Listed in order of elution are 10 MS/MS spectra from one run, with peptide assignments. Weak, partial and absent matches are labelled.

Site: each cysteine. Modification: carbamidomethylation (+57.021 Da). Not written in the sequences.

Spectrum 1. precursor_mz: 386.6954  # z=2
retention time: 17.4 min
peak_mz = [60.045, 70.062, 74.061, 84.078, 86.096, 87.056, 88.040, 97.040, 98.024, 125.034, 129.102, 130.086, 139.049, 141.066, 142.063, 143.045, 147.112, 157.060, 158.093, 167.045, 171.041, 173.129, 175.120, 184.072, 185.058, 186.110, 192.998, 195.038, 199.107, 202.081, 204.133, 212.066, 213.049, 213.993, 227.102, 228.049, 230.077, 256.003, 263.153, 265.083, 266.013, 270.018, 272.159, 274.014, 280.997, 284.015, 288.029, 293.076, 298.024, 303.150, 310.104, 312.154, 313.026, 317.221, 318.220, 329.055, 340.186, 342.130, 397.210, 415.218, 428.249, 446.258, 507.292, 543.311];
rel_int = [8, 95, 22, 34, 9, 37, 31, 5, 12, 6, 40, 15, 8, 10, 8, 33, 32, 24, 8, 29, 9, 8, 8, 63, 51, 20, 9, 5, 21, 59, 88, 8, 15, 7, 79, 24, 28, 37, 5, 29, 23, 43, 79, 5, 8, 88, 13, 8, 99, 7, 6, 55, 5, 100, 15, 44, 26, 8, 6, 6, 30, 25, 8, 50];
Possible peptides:
  NDPELGK	firm, 98%
Formula: C32H53N9O13
Explained intensity: 39%
Fragment annotation: 86.10 (imm. L/I) | 87.06 (a1) | 88.04 (imm. D) | 129.10 (y1-H2O) | 130.09 (y1-NH3) | 147.11 (y1) | 202.08 (a2) | 204.13 (y2) | 212.07 (b2-H2O) | 213.05 (b2-NH3) | 230.08 (b2) | 263.15 (y5-H2O++) | 272.16 (y5++) | 310.10 (b3-NH3) | 317.22 (y3) | 340.19 (internal PEL) | 342.13 (internal DPE) | 397.21 (internal PELG) | 428.25 (y4-H2O) | 446.26 (y4) | 543.31 (y5)

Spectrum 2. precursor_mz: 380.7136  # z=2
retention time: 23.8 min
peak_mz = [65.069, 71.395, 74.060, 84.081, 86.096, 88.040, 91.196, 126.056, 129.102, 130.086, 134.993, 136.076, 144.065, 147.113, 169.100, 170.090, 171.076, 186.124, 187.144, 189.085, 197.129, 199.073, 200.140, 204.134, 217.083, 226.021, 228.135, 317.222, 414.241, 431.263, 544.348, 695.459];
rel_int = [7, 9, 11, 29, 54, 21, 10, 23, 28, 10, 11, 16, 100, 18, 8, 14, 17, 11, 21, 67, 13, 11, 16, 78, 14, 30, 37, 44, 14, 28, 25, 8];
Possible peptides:
  DTLNLGK	firm, 99%
Formula: C32H57N9O12
Explained intensity: 64%
Fragment annotation: 74.06 (imm. T) | 84.08 (imm. K-NH3) | 86.10 (imm. L/I) | 88.04 (a1) | 129.10 (y1-H2O) | 130.09 (y1-NH3) | 147.11 (y1) | 186.12 (y2-H2O) | 189.09 (a2) | 199.07 (b2-H2O) | 200.14 (internal LN-CO) | 204.13 (y2) | 217.08 (b2) | 228.14 (internal LN) | 317.22 (y3) | 414.24 (y4-NH3) | 431.26 (y4) | 544.35 (y5)

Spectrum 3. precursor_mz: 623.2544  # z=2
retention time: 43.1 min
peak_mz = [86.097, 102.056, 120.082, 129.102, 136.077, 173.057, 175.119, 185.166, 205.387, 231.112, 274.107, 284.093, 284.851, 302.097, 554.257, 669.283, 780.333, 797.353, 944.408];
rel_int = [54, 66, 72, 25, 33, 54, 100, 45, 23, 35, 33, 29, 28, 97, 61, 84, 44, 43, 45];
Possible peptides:
  DGEFQDTYDR	firm, 99%
Formula: C52H72N14O22
Explained intensity: 74%
Fragment annotation: 102.06 (imm. E) | 120.08 (imm. F) | 136.08 (imm. Y) | 173.06 (b2) | 175.12 (y1) | 274.11 (a3) | 284.09 (b3-H2O) | 302.10 (b3) | 554.26 (y4) | 669.28 (y5) | 797.35 (y6) | 944.41 (y7)

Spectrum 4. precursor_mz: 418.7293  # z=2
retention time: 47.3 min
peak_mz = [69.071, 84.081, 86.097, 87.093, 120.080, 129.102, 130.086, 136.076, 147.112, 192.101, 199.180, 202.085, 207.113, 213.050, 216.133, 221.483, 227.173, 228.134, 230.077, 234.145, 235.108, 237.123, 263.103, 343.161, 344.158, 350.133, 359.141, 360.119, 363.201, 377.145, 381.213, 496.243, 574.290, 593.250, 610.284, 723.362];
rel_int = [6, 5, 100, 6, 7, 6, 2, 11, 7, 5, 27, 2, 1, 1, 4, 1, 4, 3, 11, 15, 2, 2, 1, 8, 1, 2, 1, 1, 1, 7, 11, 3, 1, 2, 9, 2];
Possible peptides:
  ILNDFSK	firm, 99%
Formula: C38H61N9O12
Explained intensity: 86%
Fragment annotation: 84.08 (imm. K-NH3) | 86.10 (imm. L/I) | 120.08 (imm. F) | 129.10 (y1-H2O) | 130.09 (y1-NH3) | 147.11 (y1) | 199.18 (a2) | 207.11 (internal FS-CO) | 216.13 (y2-H2O) | 227.17 (b2) | 228.13 (internal LN) | 230.08 (internal ND) | 234.15 (y2) | 235.11 (internal FS) | 263.10 (internal DF) | 343.16 (internal LND) | 350.13 (internal DFS) | 363.20 (y3-H2O) | 377.15 (internal NDF) | 381.21 (y3) | 496.24 (y4) | 593.25 (y5-NH3) | 610.28 (y5) | 723.36 (y6)

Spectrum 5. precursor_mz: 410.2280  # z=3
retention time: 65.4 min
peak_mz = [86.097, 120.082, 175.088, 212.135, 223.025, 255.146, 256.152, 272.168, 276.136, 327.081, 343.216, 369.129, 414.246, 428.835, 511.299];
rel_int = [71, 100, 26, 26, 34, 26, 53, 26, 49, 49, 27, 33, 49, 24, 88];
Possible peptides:
  FQLTDIPAAPR	good, 90%
Formula: C56H89N15O16
Explained intensity: 68%
Fragment annotation: 86.10 (imm. L/I) | 120.08 (imm. F) | 255.15 (y2-NH3) | 256.15 (y5++) | 272.17 (y2) | 276.14 (b2) | 414.25 (y4) | 511.30 (y5)

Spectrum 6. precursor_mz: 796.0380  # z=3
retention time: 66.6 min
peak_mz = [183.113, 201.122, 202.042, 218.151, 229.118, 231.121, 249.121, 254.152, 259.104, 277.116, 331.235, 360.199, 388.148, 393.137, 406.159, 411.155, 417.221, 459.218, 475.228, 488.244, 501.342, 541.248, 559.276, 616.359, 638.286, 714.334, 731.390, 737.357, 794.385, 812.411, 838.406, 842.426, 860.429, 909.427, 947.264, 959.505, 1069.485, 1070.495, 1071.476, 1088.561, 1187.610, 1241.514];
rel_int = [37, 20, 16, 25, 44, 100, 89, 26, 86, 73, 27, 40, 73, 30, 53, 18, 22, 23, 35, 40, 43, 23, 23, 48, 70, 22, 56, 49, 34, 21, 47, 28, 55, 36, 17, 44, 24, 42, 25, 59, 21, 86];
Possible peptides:
  QETSIPGVYAVGDCATVYDNAR	good, 90%
Formula: C101H156N28O37S
Explained intensity: 26%
Fragment annotation: 254.15 (internal PGV) | 360.20 (y3) | 475.23 (y4) | 559.28 (b5) | 638.29 (y5) | 737.36 (y6) | 812.41 (b8) | 838.41 (y7) | 909.43 (y8) | 1069.49 (y9) | 1241.51 (y11)

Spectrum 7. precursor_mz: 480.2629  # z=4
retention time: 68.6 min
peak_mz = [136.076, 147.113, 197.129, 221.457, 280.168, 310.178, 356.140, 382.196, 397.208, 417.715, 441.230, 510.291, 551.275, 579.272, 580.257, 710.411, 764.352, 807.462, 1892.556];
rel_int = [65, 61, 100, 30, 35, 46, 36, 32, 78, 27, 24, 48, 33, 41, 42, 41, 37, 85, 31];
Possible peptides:
  QLSMHIAAMKPTVLSYK	tentative, 45%
  QISMHIAAMKPTVLSYK	tentative, 45%
Fragment annotation under the best match: 136.08 (imm. Y) | 147.11 (y1) | 310.18 (y2) | 356.14 (internal SMH) | 382.20 (b7-H2O++) | 397.21 (y3) | 417.72 (b8-H2O++) | 510.29 (y4) | 579.27 (b5-H2O) | 580.26 (b5-NH3) | 710.41 (y6) | 807.46 (y7)

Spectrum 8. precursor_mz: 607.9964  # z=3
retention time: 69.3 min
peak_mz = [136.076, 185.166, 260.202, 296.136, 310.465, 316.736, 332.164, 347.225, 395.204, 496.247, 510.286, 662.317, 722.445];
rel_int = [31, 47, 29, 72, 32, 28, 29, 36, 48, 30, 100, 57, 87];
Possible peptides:
  AEKGEFPGGQVIVYSLK	good, 90%
Formula: C84H132N20O25
Explained intensity: 54%
Fragment annotation: 136.08 (imm. Y) | 260.20 (y2) | 347.23 (y3) | 510.29 (y4) | 662.32 (b6) | 722.45 (y6)

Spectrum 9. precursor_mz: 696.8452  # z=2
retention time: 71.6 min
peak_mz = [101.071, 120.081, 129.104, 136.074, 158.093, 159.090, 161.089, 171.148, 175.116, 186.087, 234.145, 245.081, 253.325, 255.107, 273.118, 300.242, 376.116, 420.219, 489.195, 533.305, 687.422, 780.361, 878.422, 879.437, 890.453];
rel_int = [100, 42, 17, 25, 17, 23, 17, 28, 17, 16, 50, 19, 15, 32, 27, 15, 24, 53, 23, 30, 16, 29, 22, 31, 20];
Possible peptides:
  GSQVMDEILWSK	good, 90%
Formula: C61H97N15O20S
Explained intensity: 54%
Fragment annotation: 101.07 (imm. Q) | 159.09 (imm. W) | 234.15 (y2) | 255.11 (b3-H2O) | 273.12 (b3) | 376.12 (internal MDE) | 420.22 (y3) | 489.20 (internal MDEI) | 533.31 (y4) | 890.45 (y7)

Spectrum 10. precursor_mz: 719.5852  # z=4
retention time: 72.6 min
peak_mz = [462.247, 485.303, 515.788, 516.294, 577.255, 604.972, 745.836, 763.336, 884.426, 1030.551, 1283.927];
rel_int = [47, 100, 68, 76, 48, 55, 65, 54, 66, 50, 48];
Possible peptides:
  ALRPDEDSLDATHSVYVDQWDWEK	tentative, 60%
Fragment annotation: 577.26 (y4) | 745.84 (b14-H2O++) | 763.34 (y5) | 884.43 (b8)

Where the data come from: The study covers Streptococcus pneumoniae TIGR4 and Streptococcus pneumoniae D39. Cell lysates of Streptococcus pneumoniae strains TIGR4, a TIGR4 prp deletion mutant and D39 were fractionated by size-exclusion chromatography to identify an unknown protease. Protein bands from SDS-PAGE of the collected fractions were excised and identified by LC-MS/MS. The sample: strain: D39; genotype: wild type; material: cell lysate; extract: size-exclusion fractions 4-5, >10 kDa, SDS-PAGE band. Digestion was done with trypsin. Spectra from Q Exactive HF.